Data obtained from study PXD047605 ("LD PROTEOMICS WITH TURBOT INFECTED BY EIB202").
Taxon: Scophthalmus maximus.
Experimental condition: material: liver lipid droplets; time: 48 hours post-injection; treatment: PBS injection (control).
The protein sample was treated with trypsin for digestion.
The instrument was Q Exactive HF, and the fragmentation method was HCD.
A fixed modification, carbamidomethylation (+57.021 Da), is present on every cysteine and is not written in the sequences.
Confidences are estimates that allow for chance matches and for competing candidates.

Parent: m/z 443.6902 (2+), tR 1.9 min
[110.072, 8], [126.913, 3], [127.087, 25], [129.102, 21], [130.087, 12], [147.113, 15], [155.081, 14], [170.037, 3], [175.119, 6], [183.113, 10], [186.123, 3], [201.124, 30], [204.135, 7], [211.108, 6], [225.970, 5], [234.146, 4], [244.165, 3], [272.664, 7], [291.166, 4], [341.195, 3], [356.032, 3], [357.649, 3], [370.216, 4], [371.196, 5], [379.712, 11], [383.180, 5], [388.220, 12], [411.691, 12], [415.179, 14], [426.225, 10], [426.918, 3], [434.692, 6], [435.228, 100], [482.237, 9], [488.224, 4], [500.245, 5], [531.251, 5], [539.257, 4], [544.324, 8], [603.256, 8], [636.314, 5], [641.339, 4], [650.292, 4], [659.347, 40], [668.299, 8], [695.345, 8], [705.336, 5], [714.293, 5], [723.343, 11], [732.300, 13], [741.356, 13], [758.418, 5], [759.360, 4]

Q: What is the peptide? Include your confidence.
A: GPEDM[Oxidation]HGK [secure, 99%]

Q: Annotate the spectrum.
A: {"immonium H": 110.072, "a2": 127.087, "y1-H2O": 129.102, "y1-NH3": 130.087, "y1": 147.113, "b2": 155.081, "y2-H2O": 186.123, "y2": 204.135, "y3": 341.195, "y6-H2O 2+": 357.649, "y7-CH4SO 2+": 383.180, "precursor-CH4SO 2+": 411.691, "y7 2+": 415.179, "y4": 488.224, "y5-CH4SO": 539.257, "y5": 603.256, "y6-CH4SO": 668.299, "y6-H2O": 714.293, "y6": 732.300}
Likely co-fragmented peptide: EVDRPGSK (2+, m/z 444.23): y2 234.146, y3 291.166, y4 388.220, b4 500.245, y5 544.324, y6 659.347, b7 741.356, y7 758.418